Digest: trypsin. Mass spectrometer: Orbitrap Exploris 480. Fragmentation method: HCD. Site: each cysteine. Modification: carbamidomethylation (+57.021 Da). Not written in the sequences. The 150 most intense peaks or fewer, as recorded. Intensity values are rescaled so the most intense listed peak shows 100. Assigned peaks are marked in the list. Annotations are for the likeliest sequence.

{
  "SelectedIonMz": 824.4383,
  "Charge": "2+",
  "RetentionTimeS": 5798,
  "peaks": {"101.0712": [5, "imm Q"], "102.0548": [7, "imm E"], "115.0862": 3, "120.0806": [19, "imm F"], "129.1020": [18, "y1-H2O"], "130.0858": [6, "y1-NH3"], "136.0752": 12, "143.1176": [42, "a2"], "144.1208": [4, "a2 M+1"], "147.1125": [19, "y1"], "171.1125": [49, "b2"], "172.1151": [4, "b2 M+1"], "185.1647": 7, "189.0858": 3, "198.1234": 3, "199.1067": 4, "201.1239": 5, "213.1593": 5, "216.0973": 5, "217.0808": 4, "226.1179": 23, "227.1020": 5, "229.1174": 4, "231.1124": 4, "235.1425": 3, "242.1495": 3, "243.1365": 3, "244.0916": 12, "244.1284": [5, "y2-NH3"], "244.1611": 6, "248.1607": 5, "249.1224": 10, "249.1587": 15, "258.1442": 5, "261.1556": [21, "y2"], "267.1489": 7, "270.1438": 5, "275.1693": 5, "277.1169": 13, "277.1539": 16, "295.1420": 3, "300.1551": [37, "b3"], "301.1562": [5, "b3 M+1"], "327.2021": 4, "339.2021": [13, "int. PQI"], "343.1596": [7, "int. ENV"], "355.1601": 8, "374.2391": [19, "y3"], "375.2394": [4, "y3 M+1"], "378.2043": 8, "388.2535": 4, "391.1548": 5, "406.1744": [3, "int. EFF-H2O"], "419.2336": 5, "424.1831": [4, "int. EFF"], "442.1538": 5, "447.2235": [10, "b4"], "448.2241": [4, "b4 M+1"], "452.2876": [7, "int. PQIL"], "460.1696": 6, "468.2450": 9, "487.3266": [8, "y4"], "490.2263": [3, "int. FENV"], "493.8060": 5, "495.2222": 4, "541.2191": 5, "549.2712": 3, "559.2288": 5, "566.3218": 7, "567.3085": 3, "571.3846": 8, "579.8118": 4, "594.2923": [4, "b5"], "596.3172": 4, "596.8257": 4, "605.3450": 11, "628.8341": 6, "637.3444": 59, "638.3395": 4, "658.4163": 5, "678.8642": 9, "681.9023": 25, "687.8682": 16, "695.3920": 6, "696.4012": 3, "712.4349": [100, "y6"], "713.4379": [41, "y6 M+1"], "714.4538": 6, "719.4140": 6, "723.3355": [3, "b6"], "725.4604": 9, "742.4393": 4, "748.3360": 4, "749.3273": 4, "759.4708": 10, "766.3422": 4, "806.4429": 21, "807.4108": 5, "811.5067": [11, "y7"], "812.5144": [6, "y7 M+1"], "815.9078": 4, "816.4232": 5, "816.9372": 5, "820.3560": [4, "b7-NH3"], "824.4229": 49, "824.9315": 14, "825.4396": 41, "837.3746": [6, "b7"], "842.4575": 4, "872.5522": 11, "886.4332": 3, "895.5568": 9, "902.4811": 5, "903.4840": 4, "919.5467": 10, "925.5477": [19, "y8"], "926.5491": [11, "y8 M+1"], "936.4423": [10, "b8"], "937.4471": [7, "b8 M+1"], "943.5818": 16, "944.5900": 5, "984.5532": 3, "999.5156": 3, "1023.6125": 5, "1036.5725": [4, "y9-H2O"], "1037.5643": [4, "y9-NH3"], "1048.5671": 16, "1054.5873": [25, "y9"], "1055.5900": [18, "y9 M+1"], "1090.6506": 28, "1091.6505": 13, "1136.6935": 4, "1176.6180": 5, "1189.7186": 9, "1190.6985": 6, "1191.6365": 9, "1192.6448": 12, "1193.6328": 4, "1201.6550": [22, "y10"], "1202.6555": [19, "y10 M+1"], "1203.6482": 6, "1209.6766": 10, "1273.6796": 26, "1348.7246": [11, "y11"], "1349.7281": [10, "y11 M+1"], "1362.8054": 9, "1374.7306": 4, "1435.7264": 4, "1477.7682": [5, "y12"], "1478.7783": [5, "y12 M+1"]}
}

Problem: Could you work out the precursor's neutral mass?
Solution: 1646.862 Da, calculated as (m/z − 1.00728) × 2.

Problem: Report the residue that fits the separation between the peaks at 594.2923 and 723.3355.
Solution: Taking the difference yields 129.0432, in agreement with glutamate (E), residue mass 129.0426.

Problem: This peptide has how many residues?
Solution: It contains 14 residues.

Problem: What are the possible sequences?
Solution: AVEFFENVPQILNK, probability 99%